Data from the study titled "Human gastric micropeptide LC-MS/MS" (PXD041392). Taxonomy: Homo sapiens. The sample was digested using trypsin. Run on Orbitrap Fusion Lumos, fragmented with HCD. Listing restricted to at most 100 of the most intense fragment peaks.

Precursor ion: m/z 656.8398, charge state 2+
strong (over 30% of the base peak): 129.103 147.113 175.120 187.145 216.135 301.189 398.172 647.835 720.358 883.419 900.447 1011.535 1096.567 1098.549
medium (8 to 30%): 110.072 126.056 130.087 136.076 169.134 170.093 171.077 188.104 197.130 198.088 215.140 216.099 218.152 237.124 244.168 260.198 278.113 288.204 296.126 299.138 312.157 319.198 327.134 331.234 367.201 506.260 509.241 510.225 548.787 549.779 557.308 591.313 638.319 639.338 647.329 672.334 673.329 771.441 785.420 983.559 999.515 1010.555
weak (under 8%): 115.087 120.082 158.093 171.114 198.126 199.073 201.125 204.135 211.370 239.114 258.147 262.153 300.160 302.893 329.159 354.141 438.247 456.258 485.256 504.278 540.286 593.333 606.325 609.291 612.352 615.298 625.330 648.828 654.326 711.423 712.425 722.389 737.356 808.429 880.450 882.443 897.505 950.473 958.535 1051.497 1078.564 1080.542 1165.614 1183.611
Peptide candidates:
1. TLSKYESSEIR - 99%
Molecular formula: C56H93N15O21 | Intensity explained: 29% | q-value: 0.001 | Protein: Protein disulfide isomerase CRELD2 (CRELD2, Q6UXH1) | Location: 64-74 | Residues whose order the peaks leave open: S8-E9
Fragment matches:
- y7, 883.419
- a2, 187.145
- y9, 1098.549
- y6, 720.358
- prec-H2O++, 647.835
- y1, 175.120
- y9++, 549.779
- y2, 288.204
- y5, 591.313
- b2, 215.140
- imm(Y), 136.076
- b2-H2O, 197.130
- y8++, 506.260
- b5, 593.333
- y10++, 606.325
- y4, 504.278
- y1-NH3, 158.093
- y9-H2O, 1080.542
Probably mixed in: QSPVDIDTHTAK [z=2] - y1 147.113, b2 216.099, y2 218.152, y3 319.198, y4 456.258, y5 557.308, y6 672.334, y7 785.420, y8 900.447, y9 999.515, y10 1096.567